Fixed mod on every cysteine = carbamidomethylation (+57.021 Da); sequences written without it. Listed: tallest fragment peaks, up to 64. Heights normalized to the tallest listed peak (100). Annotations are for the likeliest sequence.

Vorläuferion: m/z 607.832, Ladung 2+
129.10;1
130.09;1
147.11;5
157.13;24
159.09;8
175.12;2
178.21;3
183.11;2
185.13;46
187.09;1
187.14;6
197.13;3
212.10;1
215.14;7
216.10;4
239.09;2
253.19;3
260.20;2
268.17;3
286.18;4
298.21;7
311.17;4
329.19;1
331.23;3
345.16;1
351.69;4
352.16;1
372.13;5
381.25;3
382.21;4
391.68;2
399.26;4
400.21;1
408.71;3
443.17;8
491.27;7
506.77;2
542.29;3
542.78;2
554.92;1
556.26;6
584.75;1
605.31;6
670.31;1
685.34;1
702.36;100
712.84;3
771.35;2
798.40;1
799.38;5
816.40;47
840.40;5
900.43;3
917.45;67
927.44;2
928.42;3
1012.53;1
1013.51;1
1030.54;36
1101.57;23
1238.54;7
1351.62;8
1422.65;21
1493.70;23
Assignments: {"147.11": "y1", "260.20": "y2", "331.23": "y3", "491.27": "y4", "605.31": "y5", "702.36": "y6", "351.69": "y6^2+", "816.40": "y7", "408.71": "y7^2+", "917.45": "y8", "1030.54": "y9", "1101.57": "y10", "185.13": "b2", "298.21": "b3", "399.26": "b4", "129.10": "y1-H2O", "130.09": "y1-NH3", "685.34": "y6-NH3", "799.38": "y7-NH3", "900.43": "y8-NH3", "1012.53": "y9-H2O", "1013.51": "y9-NH3", "506.77": "y9-H2O^2+", "542.29": "y10-H2O^2+", "542.78": "y10-NH3^2+", "381.25": "b4-H2O", "157.13": "a2", "187.14": "int. LT-CO", "197.13": "int. LT-H2O", "212.10": "int. NP", "215.14": "int. LT", "216.10": "int. TN", "268.17": "int. ALT-H2O", "286.18": "int. ALT", "345.16": "int. CAL", "372.13": "int. PNC", "443.17": "int. PNCA", "556.26": "int. PNCAL"}
Candidate: IALTNPNCALK
How sure: 99%
Modified residues: only the fixed ones; Molecular formula: C52H91N15O16S; Intensity explained: 80%; Bonds covered: 10 of 10; Protein match: Large ribosomal subunit protein mL53 (LOC113502236, A0A7E5WFQ7); Precursor neutral mass: 1213.649 Da

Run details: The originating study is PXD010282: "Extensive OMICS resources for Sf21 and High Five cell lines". Species listed for the study: Spodoptera frugiperda and Trichoplusia ni. Recorded for this sample: strain: High Five; material: cells; extract: tryptic peptides, high pH reversed-phase prefractionated; method: MaxQuant Andromeda peak list, HCD FTMS. The protease here was trypsin. Note that fragments of known charge are reported as if singly charged.